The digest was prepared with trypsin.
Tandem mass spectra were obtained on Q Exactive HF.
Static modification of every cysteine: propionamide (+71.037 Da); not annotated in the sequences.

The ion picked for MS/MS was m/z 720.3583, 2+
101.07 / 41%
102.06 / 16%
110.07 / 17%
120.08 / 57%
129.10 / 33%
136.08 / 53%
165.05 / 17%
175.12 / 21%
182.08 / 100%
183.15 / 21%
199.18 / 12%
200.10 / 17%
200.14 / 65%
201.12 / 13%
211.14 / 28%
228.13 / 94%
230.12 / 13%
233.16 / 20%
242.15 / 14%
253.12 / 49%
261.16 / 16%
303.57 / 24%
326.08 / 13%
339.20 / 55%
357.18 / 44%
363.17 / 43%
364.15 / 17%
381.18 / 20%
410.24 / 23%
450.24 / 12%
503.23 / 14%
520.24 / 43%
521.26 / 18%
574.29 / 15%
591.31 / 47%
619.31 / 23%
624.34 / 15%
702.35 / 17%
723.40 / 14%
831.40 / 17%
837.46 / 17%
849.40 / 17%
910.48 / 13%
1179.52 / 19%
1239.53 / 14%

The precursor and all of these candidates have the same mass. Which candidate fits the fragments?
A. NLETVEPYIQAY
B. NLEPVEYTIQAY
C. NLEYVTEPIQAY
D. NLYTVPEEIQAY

Candidate C.

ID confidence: near certain
What each peak is: 101.07 (imm. Q), 102.06 (imm. E), 136.08 (imm. Y), 182.08 (y1), 183.15 (internal-PI-CO), 200.10 (internal-QA), 200.14 (a2), 201.12 (internal-VT), 211.14 (internal-PI), 228.13 (b2), 242.15 (internal-IQ), 253.12 (y2), 339.20 (internal-PIQ), 357.18 (b3), 363.17 (y3-H2O), 364.15 (y3-NH3), 381.18 (y3), 410.24 (internal-PIQA), 520.24 (b4), 574.29 (y5-NH3), 591.31 (y5), 619.31 (b5), 702.35 (b6-H2O), 831.40 (b7-H2O), 849.40 (b7)